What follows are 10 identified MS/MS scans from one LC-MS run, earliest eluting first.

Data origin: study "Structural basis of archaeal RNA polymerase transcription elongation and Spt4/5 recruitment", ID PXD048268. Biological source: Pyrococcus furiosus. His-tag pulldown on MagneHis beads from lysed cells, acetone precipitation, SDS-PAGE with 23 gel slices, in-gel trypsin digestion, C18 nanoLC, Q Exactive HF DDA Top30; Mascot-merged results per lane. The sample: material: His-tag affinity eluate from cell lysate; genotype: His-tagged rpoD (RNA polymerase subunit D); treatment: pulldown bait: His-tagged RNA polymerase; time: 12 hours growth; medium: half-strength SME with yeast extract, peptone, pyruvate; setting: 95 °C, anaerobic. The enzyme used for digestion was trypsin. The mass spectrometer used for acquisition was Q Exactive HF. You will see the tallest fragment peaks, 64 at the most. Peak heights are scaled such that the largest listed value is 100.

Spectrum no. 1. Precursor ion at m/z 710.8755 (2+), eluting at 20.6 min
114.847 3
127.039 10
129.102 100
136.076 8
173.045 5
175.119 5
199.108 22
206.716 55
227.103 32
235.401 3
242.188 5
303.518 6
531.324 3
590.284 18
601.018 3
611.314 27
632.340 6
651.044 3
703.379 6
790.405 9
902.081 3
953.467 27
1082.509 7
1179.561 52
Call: LKPEYSASEVAAR
Estimated confidence: firm
Also possible: n/a
Interpreted peaks:
114.847 3 unknown
127.039 10 unknown
129.102 100 unknown
136.076 8 immonium Y
173.045 5 unknown
175.119 5 y1
199.108 22 unknown
206.716 55 unknown
227.103 32 unknown
235.401 3 unknown
242.188 5 b2
303.518 6 unknown
531.324 3 unknown
590.284 18 y11++
601.018 3 unknown
611.314 27 unknown
632.340 6 y6
651.044 3 unknown
703.379 6 y7
790.405 9 y8
902.081 3 unknown
953.467 27 y9
1082.509 7 y10
1179.561 52 y11

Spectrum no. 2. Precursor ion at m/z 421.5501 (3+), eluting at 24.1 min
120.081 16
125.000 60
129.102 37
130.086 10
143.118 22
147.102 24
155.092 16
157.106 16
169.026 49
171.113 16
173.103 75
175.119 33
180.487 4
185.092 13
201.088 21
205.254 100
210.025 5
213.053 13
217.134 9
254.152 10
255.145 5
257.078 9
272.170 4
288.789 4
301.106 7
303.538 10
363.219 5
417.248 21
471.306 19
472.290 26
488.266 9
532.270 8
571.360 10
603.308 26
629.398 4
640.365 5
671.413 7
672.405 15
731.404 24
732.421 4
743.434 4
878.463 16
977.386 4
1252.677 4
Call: AESPFKADIER
Estimated confidence: firm
Also possible: n/a
Interpreted peaks:
120.081 16 immonium F
125.000 60 unknown
129.102 37 unknown
130.086 10 unknown
143.118 22 unknown
147.102 24 unknown
155.092 16 unknown
157.106 16 y1-H2O
169.026 49 unknown
171.113 16 unknown
173.103 75 unknown
175.119 33 y1
180.487 4 unknown
185.092 13 unknown
201.088 21 b2
205.254 100 unknown
210.025 5 unknown
213.053 13 unknown
217.134 9 unknown
254.152 10 unknown
255.145 5 unknown
257.078 9 unknown
272.170 4 unknown
288.789 4 unknown
301.106 7 unknown
303.538 10 unknown
363.219 5 unknown
417.248 21 y3
471.306 19 unknown
472.290 26 unknown
488.266 9 y8++
532.270 8 y4
571.360 10 unknown
603.308 26 y5
629.398 4 unknown
640.365 5 unknown
671.413 7 unknown
672.405 15 unknown
731.404 24 y6
732.421 4 unknown
743.434 4 unknown
878.463 16 y7
977.386 4 unknown
1252.677 4 unknown

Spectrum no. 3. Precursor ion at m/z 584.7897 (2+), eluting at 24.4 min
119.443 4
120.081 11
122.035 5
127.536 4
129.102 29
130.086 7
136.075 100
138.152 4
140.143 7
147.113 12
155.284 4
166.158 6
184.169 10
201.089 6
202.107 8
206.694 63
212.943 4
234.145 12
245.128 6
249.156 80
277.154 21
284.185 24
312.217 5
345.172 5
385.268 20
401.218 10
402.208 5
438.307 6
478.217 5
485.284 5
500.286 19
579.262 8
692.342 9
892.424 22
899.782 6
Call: YLAEITDESK
Estimated confidence: firm
Also possible: n/a
Interpreted peaks:
119.443 4 unknown
120.081 11 unknown
122.035 5 unknown
127.536 4 unknown
129.102 29 y1-H2O
130.086 7 y1-NH3
136.075 100 immonium Y
138.152 4 unknown
140.143 7 unknown
147.113 12 y1
155.284 4 unknown
166.158 6 unknown
184.169 10 unknown
201.089 6 internal AE
202.107 8 unknown
206.694 63 unknown
212.943 4 unknown
234.145 12 y2
245.128 6 unknown
249.156 80 unknown
277.154 21 b2
284.185 24 unknown
312.217 5 unknown
345.172 5 y3-H2O
385.268 20 unknown
401.218 10 unknown
402.208 5 unknown
438.307 6 unknown
478.217 5 y4
485.284 5 unknown
500.286 19 unknown
579.262 8 y5
692.342 9 y6
892.424 22 y8
899.782 6 unknown

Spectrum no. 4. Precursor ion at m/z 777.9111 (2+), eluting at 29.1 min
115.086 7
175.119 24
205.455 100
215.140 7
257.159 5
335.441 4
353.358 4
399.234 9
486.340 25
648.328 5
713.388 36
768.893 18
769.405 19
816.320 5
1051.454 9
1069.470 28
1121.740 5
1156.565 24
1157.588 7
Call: EIRPEEAEDIVVR
Estimated confidence: good
Also possible: n/a
Interpreted peaks:
115.086 7 unknown
175.119 24 y1
205.455 100 unknown
215.140 7 a2
257.159 5 y2-NH3
335.441 4 unknown
353.358 4 unknown
399.234 9 b3
486.340 25 y4
648.328 5 y11-NH3++
713.388 36 y12++
768.893 18 parent-H2O++
769.405 19 parent-NH3++
816.320 5 unknown
1051.454 9 b9-H2O
1069.470 28 b9
1121.740 5 unknown
1156.565 24 y10
1157.588 7 unknown

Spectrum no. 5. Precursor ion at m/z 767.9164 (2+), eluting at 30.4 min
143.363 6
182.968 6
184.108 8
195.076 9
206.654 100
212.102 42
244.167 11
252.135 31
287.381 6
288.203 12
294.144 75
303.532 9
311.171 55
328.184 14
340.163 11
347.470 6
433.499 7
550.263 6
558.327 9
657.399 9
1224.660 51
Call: NPVPGGQVEVSLNPK
Estimated confidence: good
Also possible: n/a
Interpreted peaks:
143.363 6 unknown
182.968 6 unknown
184.108 8 a2
195.076 9 b2-NH3
206.654 100 unknown
212.102 42 b2
244.167 11 y2
252.135 31 unknown
287.381 6 unknown
288.203 12 unknown
294.144 75 b3-NH3
303.532 9 unknown
311.171 55 b3
328.184 14 unknown
340.163 11 internal PGGQ
347.470 6 unknown
433.499 7 unknown
550.263 6 unknown
558.327 9 y5
657.399 9 y6
1224.660 51 y12

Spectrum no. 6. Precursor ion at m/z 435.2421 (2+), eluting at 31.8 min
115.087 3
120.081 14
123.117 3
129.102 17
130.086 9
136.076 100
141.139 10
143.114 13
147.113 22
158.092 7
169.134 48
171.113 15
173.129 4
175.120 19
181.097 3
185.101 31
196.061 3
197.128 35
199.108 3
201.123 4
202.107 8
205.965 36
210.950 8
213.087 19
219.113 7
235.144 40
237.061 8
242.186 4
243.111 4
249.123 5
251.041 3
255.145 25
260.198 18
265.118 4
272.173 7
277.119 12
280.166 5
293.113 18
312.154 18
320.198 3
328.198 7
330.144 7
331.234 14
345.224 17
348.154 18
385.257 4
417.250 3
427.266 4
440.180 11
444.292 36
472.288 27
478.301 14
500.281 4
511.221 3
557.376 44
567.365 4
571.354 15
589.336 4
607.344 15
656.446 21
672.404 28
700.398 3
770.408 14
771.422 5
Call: VYEFALK
Estimated confidence: firm
Also possible: n/a
Interpreted peaks:
115.087 3 unknown
120.081 14 immonium F
123.117 3 unknown
129.102 17 y1-H2O
130.086 9 y1-NH3
136.076 100 immonium Y
141.139 10 unknown
143.114 13 unknown
147.113 22 y1
158.092 7 unknown
169.134 48 unknown
171.113 15 unknown
173.129 4 unknown
175.120 19 unknown
181.097 3 unknown
185.101 31 unknown
196.061 3 unknown
197.128 35 unknown
199.108 3 unknown
201.123 4 unknown
202.107 8 unknown
205.965 36 unknown
210.950 8 unknown
213.087 19 unknown
219.113 7 unknown
235.144 40 a2
237.061 8 unknown
242.186 4 y2-H2O
243.111 4 unknown
249.123 5 unknown
251.041 3 unknown
255.145 25 unknown
260.198 18 y2
265.118 4 unknown
272.173 7 unknown
277.119 12 unknown
280.166 5 unknown
293.113 18 unknown
312.154 18 unknown
320.198 3 unknown
328.198 7 unknown
330.144 7 internal EFA-H2O
331.234 14 y3
345.224 17 unknown
348.154 18 internal EFA
385.257 4 unknown
417.250 3 unknown
427.266 4 unknown
440.180 11 internal YEF
444.292 36 unknown
472.288 27 unknown
478.301 14 y4
500.281 4 unknown
511.221 3 internal YEFA
557.376 44 unknown
567.365 4 unknown
571.354 15 unknown
589.336 4 y5-H2O
607.344 15 y5
656.446 21 unknown
672.404 28 unknown
700.398 3 unknown
770.408 14 y6
771.422 5 unknown

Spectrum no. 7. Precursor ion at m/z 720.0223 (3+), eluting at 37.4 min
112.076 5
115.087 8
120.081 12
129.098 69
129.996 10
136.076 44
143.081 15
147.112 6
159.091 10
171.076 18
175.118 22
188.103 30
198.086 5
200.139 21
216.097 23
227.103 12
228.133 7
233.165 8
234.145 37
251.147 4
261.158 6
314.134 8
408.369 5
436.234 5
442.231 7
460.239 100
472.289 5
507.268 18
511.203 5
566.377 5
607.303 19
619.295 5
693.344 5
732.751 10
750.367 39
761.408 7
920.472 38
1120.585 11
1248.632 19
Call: NTYGAGM(+15.99)AKQSLGLGWANFR
Estimated confidence: good
Also possible: n/a
Interpreted peaks:
112.076 5 unknown
115.087 8 unknown
120.081 12 immonium F
129.098 69 unknown
129.996 10 unknown
136.076 44 immonium Y
143.081 15 unknown
147.112 6 unknown
159.091 10 immonium W
171.076 18 unknown
175.118 22 y1
188.103 30 a2
198.086 5 b2-H2O
200.139 21 internal AK
216.097 23 b2
227.103 12 unknown
228.133 7 internal GLG
233.165 8 unknown
234.145 37 unknown
251.147 4 unknown
261.158 6 unknown
314.134 8 unknown
408.369 5 unknown
436.234 5 unknown
442.231 7 unknown
460.239 100 unknown
472.289 5 unknown
507.268 18 y4
511.203 5 unknown
566.377 5 unknown
607.303 19 unknown
619.295 5 unknown
693.344 5 y5
732.751 10 unknown
750.367 39 y6
761.408 7 unknown
920.472 38 y8
1120.585 11 y10
1248.632 19 y11

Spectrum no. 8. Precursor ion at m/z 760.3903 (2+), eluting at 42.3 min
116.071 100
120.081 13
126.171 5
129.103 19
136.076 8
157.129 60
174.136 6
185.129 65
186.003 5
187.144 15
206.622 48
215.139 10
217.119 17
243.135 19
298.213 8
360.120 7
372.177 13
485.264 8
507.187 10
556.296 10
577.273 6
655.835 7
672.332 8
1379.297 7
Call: ALLEELKPM(+15.99)DFTP
Estimated confidence: good
Also possible: n/a
Interpreted peaks:
116.071 100 y1
120.081 13 immonium F
126.171 5 unknown
129.103 19 unknown
136.076 8 unknown
157.129 60 unknown
174.136 6 unknown
185.129 65 b2
186.003 5 unknown
187.144 15 unknown
206.622 48 unknown
215.139 10 internal LE-CO
217.119 17 y2
243.135 19 internal LE
298.213 8 b3
360.120 7 internal PM(+15.99)D
372.177 13 internal LEE
485.264 8 internal LLEE
507.187 10 unknown
556.296 10 b5
577.273 6 unknown
655.835 7 unknown
672.332 8 unknown
1379.297 7 unknown

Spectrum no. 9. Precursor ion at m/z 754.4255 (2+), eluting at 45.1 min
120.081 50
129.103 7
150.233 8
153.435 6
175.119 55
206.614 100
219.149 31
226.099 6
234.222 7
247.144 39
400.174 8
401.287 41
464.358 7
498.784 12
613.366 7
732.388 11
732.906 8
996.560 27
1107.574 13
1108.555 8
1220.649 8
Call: VFFTPFRPDLIR
Estimated confidence: good
Also possible: n/a
Interpreted peaks:
120.081 50 immonium F
129.103 7 unknown
150.233 8 unknown
153.435 6 unknown
175.119 55 y1
206.614 100 unknown
219.149 31 a2
226.099 6 unknown
234.222 7 unknown
247.144 39 b2
400.174 8 unknown
401.287 41 y3
464.358 7 unknown
498.784 12 y8-NH3++
613.366 7 y5
732.388 11 unknown
732.906 8 unknown
996.560 27 y8-NH3
1107.574 13 unknown
1108.555 8 unknown
1220.649 8 b10

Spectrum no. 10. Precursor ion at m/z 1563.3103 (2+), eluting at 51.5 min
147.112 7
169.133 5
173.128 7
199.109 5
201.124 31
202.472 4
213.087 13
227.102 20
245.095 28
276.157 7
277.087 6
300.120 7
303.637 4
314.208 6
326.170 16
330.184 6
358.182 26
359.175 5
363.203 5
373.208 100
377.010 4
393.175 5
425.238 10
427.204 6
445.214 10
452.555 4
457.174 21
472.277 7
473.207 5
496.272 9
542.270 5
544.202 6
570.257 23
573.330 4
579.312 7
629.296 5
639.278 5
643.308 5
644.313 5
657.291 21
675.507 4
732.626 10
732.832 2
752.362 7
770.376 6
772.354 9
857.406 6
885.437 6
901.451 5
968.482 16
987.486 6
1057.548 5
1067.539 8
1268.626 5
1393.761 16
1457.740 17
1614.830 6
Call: TVISPDPM(+15.99)ISINEVGVPVEVAM(+15.99)ELTVPEK
Estimated confidence: good
Also possible: n/a
Interpreted peaks:
147.112 7 y1
169.133 5 unknown
173.128 7 a2
199.109 5 unknown
201.124 31 b2
202.472 4 unknown
213.087 13 unknown
227.102 20 unknown
245.095 28 unknown
276.157 7 y2
277.087 6 unknown
300.120 7 internal SPD
303.637 4 unknown
314.208 6 b3
326.170 16 internal PVE
330.184 6 unknown
358.182 26 internal PM(+15.99)I
359.175 5 unknown
363.203 5 unknown
373.208 100 y3
377.010 4 unknown
393.175 5 unknown
425.238 10 internal VPVE
427.204 6 unknown
445.214 10 internal PM(+15.99)IS
452.555 4 unknown
457.174 21 internal PDPM(+15.99)
472.277 7 y4
473.207 5 internal DPM(+15.99)I
496.272 9 unknown
542.270 5 unknown
544.202 6 unknown
570.257 23 internal PDPM(+15.99)I
573.330 4 y5
579.312 7 unknown
629.296 5 unknown
639.278 5 unknown
643.308 5 internal PVEVAM(+15.99)
644.313 5 unknown
657.291 21 internal PDPM(+15.99)IS
675.507 4 unknown
732.626 10 unknown
732.832 2 unknown
752.362 7 unknown
770.376 6 unknown
772.354 9 unknown
857.406 6 b8
885.437 6 unknown
901.451 5 unknown
968.482 16 unknown
987.486 6 unknown
1057.548 5 unknown
1067.539 8 unknown
1268.626 5 unknown
1393.761 16 y13-CH4SO
1457.740 17 y13
1614.830 6 unknown